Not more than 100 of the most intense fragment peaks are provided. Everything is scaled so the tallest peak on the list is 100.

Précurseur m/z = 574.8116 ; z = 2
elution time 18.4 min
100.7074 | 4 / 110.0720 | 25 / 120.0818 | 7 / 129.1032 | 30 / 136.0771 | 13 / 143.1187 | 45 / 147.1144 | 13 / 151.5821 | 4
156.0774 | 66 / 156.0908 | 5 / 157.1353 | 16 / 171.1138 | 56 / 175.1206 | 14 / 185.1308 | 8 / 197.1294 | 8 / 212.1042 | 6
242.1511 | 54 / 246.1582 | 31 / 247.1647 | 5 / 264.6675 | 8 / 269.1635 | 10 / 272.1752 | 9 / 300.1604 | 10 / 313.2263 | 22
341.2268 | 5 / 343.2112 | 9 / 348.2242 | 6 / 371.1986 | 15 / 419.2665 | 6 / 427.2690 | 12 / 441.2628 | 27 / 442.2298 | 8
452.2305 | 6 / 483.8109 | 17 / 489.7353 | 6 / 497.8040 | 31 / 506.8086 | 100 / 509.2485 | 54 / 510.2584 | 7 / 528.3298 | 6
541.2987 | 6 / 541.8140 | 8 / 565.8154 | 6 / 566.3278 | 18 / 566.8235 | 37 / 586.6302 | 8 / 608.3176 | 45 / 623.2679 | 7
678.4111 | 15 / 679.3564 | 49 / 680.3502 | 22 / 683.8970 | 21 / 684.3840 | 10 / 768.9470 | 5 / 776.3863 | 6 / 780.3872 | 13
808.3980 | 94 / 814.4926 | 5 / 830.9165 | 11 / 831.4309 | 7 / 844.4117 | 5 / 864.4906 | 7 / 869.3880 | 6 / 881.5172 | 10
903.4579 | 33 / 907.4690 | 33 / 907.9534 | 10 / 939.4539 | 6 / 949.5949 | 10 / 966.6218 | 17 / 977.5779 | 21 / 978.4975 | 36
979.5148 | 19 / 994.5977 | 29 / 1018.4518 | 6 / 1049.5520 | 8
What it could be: {"VAAVEAVGGGYR": "99%"}
Chemical formula: C50H81N15O16
Calculated monoisotopic mass: 1147.5986 Da
Precursor error: +8.8 ppm
Cleavages seen: 9 of 11
Protein: Membrane protein 6-pyruvoyl-tetrahydropterin synthase-related domain-containing protein (C3Y92_01345, A0A4P6HHX3)
Location: 611-622
Precursor neutral mass: 1147.609 Da
Order not shown by the fragments: G9-Y11
Matched peaks: 175.1206 y1 +R | 452.2305 y4 +GGY | 509.2485 y5 +G | 608.3176 y6 +V | 679.3564 y7 +A | 808.3980 y8 +E | 907.4690 y9 +V | 978.4975 y10 +A | 1049.5520 y11 +A | 171.1138 b2 +VA | 242.1511 b3 +A | 541.2987 b6 +VEA | 143.1187 a2 | 136.0771 immonium Y

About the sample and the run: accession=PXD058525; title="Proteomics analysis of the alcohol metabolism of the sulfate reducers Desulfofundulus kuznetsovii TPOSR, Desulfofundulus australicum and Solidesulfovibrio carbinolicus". Sample conditions: material: cells; genotype: wild type; treatment: electron donor: methanol; dose: 20 mM; medium: sulfate basal medium with cobalt and vitamin B12; time: mid-exponential phase. enzyme=trypsin. Fragmentation: HCD; instrument: Orbitrap Exploris 480.